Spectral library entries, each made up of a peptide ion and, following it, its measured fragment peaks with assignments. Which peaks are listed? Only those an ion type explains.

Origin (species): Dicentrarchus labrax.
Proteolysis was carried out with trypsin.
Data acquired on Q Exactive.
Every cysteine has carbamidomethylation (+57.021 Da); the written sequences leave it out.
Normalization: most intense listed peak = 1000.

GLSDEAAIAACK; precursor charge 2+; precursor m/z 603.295
- [84.045]=25 (immonium E-H2O)
- [84.081]=70 (immonium K-NH3)
- [86.097]=627 (immonium L/I)
- [102.055]=47 (immonium E)
- [129.102]=118 (y1-H2O)
- [130.086]=53 (y1-NH3)
- [133.043]=63 (immonium C(cam))
- [143.118]=1000 (a2)
- [147.113]=112 (y1)
- [157.134]=28 (internal AI-CO)
- [171.113]=396 (b2)
- [175.071]=66 (internal SD-CO)
- [183.077]=18 (internal EA-H2O)
- [183.113]=20 (internal LS-H2O)
- [185.055]=20 (internal SD-H2O)
- [185.128]=59 (internal AI)
- [201.087]=31 (internal EA)
- [201.123]=30 (internal LS)
- [203.066]=166 (internal SD)
- [217.082]=16 (internal DE-CO)
- [232.075]=46 (internal AC)
- [240.134]=27 (b3-H2O)
- [245.076]=55 (internal DE)
- [254.113]=22 (internal EAA-H2O)
- [256.165]=53 (internal AAI)
- [258.145]=83 (b3)
- [272.124]=30 (internal EAA)
- [289.132]=42 (y2-H2O)
- [290.117]=24 (y2-NH3)
- [298.140]=15 (internal LSD-H2O)
- [303.112]=49 (internal AAC)
- [307.143]=362 (y2)
- [314.098]=44 (internal SDE-H2O)
- [316.114]=39 (internal DEA)
- [316.150]=20 (internal LSD)
- [327.202]=32 (internal AAIA)
- [332.109]=95 (internal SDE)
- [355.161]=46 (b4-H2O)
- [373.171]=25 (b4)
- [378.180]=273 (y3)
- [385.208]=15 (internal EAAI)
- [387.150]=34 (internal DEAA)
- [403.146]=55 (internal SDEA)
- [449.217]=531 (y4)
- [484.203]=42 (b5-H2O)
- [555.240]=27 (b6-H2O)
- [562.302]=249 (y5)
- [626.277]=32 (b7-H2O)
- [633.338]=299 (y6)
- [644.289]=24 (b7)
- [704.375]=289 (y7)
- [815.407]=29 (y8-H2O)
- [833.417]=118 (y8)
- [948.445]=65 (y9)
- [1035.476]=160 (y10)
Probability: 99%

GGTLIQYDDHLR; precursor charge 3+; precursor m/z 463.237
- [101.071]=247 (immonium Q)
- [110.072]=264 (immonium H)
- [112.087]=49 (immonium R-NH3)
- [115.050]=138 (b2)
- [136.076]=900 (immonium Y)
- [158.092]=61 (y1-NH3)
- [159.076]=64 (internal GT)
- [175.119]=554 (y1)
- [187.144]=320 (internal TL-CO)
- [188.103]=75 (a3)
- [197.128]=179 (internal TL-H2O)
- [198.087]=214 (b3-H2O)
- [199.180]=418 (internal LI-CO)
- [213.135]=136 (y3 2+)
- [215.139]=187 (internal TL)
- [216.098]=324 (b3)
- [227.175]=67 (internal LI)
- [242.150]=362 (internal IQ)
- [261.642]=43 (y4-H2O 2+)
- [270.648]=145 (y4 2+)
- [288.203]=323 (y2)
- [301.187]=77 (a4)
- [311.171]=204 (b4-H2O)
- [328.161]=87 (y5 2+)
- [329.181]=48 (b4)
- [409.693]=104 (y6 2+)
- [424.256]=50 (b5-H2O)
- [425.262]=742 (y3)
- [465.211]=614 (y7-NH3 2+)
- [473.721]=108 (y7 2+)
- [530.264]=160 (y8 2+)
- [540.288]=423 (y4)
- [638.288]=40 (y5-NH3)
- [655.316]=534 (y5)
- [800.366]=42 (y6-H2O)
- [818.378]=1000 (y6)
- [928.424]=82 (y7-H2O)
- [929.411]=190 (y7-NH3)
- [946.436]=286 (y7)
- [1059.517]=38 (y8)
Probability: 99%

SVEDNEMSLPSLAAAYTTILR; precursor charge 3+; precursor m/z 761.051
- [157.097]=91 (internal PS-CO)
- [157.134]=64 (internal LA-CO)
- [158.092]=48 (y1-NH3)
- [159.113]=519 (a2)
- [167.082]=245 (internal PS-H2O)
- [169.097]=36 (b2-H2O)
- [173.129]=106 (internal SL-CO)
- [175.119]=261 (y1)
- [183.113]=52 (internal SL-H2O)
- [183.149]=39 (internal LP-CO)
- [185.092]=179 (internal PS)
- [185.129]=66 (internal LA)
- [187.108]=274 (b2)
- [201.123]=208 (internal SL)
- [211.144]=38 (internal LP)
- [214.119]=42 (internal AAA)
- [215.139]=50 (internal TI)
- [229.118]=73 (internal VE)
- [244.093]=80 (internal NE)
- [254.150]=38 (internal SLA-H2O)
- [271.176]=73 (y2-NH3)
- [272.160]=58 (internal SLA)
- [280.166]=224 (internal SLP-H2O)
- [288.203]=103 (y2)
- [298.176]=211 (internal SLP)
- [316.150]=62 (b3)
- [341.110]=63 (internal EDN-H2O)
- [359.119]=104 (internal EDN)
- [369.213]=156 (internal PSLA)
- [401.287]=78 (y3)
- [440.251]=59 (internal PSLAA)
- [488.162]=64 (internal EDNE)
- [502.335]=242 (y4)
- [511.288]=76 (internal PSLAAA)
- [528.194]=46 (b5-NH3)
- [603.383]=509 (y5)
- [638.866]=36 (y12 2+)
- [656.251]=113 (b6-H2O)
- [657.235]=77 (b6-NH3)
- [674.263]=128 (b6)
- [748.436]=58 (y6-H2O)
- [749.426]=48 (y6-NH3)
- [766.446]=1000 (y6)
- [819.469]=36 (y7-H2O)
- [837.483]=841 (y7)
- [874.321]=85 (b8-H2O)
- [892.335]=54 (b8)
- [908.520]=984 (y8)
- [979.558]=734 (y9)
- [987.409]=157 (b9-H2O)
- [1005.417]=118 (b9)
- [1092.642]=138 (y10)
- [1171.494]=94 (b11-H2O)
- [1179.677]=160 (y11)
- [1189.503]=42 (b11)
- [1258.713]=44 (y12-H2O)
- [1276.728]=398 (y12)
Probability: 99%